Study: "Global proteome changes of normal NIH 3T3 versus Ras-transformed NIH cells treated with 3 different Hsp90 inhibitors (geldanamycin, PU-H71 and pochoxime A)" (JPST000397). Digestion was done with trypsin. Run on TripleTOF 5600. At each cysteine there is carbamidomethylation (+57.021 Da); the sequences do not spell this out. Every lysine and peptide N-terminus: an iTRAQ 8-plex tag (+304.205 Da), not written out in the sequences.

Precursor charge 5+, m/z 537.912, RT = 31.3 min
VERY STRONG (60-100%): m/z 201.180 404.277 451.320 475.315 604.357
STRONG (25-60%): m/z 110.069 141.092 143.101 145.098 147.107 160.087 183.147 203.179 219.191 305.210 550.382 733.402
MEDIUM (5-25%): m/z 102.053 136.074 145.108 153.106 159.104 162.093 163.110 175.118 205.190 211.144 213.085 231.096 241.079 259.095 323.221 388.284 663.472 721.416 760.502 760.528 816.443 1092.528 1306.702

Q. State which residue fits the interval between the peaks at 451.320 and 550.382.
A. Peak-to-peak difference 99.062; matches valine (V), residue mass 99.068.

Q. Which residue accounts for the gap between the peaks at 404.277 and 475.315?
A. The two peaks differ by 71.038; this matches alanine (A), residue mass 71.037.

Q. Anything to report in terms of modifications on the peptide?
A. No, there is none to report.

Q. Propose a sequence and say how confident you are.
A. VAEETEEISSNKPLVK
Assignment confidence: 0.99

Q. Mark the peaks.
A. {"451.320": "y1", "550.382": "y2", "663.472": "y3", "760.528": "y4", "404.277": "b1", "475.315": "b2", "604.357": "b3", "733.402": "b4", "1092.528": "b7", "816.443": "b5-H2O", "721.416": "int. SSNK", "305.210": "tag ion"}

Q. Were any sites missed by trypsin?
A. None.

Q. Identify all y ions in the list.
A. y1, y2, y3 and y4.

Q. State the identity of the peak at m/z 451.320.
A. m/z 451.320 corresponds to y1, i.e. the last residue (K), charge 1+.